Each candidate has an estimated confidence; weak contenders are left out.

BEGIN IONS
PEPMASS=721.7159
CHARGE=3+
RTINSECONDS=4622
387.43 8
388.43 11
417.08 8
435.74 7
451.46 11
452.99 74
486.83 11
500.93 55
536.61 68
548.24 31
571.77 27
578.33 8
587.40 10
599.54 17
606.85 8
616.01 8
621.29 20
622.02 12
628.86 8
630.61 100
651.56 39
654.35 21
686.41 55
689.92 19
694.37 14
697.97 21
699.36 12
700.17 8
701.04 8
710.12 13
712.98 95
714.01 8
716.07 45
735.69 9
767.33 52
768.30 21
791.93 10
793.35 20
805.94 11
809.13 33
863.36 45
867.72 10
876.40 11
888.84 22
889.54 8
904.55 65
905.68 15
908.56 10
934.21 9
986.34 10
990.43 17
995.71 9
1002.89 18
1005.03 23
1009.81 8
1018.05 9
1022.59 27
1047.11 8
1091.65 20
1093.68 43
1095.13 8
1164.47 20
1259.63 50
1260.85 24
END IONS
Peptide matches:
1. [TMTpro]-MAFIHPATGGYNPDLVR, probability 0.99
Elemental formula: C92[13C]7H152N24[15N]2O26S; Mass error: -0.4 ppm; Intensity explained: 38%; Protein match: Filamin-B (FLNB, O75369); Protein positions: 633-649; Species: Homo sapiens; Neutral mass: 2162.126 Da; Specificity: one end was not made by the enzyme; Order not fixed by the main ion series: M1-F3, P6-A7, Y11-N12, P13-D14, L15-R17
Fragment matches: 387.43: y3, 452.99: b5++, 578.33: b8-H2O++, 587.40: b8++, 599.54: y5, 606.85: b9-H2O++, 616.01: b9++, 630.61: y12++, 654.35: b3, 716.07: prec-H2O+++, 767.33: b4, 768.30: b4 iso1, 876.40: y7, 888.84: b14++, 904.55: b5, 905.68: b5 iso1, 990.43: y9, 1091.65: y10, 1259.63: y12

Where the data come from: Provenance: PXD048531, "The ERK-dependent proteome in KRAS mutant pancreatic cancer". Biological source: Homo sapiens. Urea lysis, reduction/alkylation, LysC/trypsin digestion, TMTpro 16-plex labelling, high-pH RP fractionation (24 proteome fractions; Fe-NTA then TiO2 phosphoenrichment), nanoLC C18 120 min on Orbitrap Fusion Lumos, SPS-MS3 for proteome, HCD MS2 for phosphoproteome. Conditions of this sample: material: cultured cells; health: pancreatic ductal adenocarcinoma (KRAS mutant); extract: total peptides (global proteome); multiplexed conditions: SCH772984 1 uM vs vehicle (DMSO), 1 h and 24 h; fraction: 15. The protein sample was treated with trypsin for digestion. Measured on Orbitrap Fusion Lumos (CID). Fragment masses are of low resolution, good to about 0.5 m/z.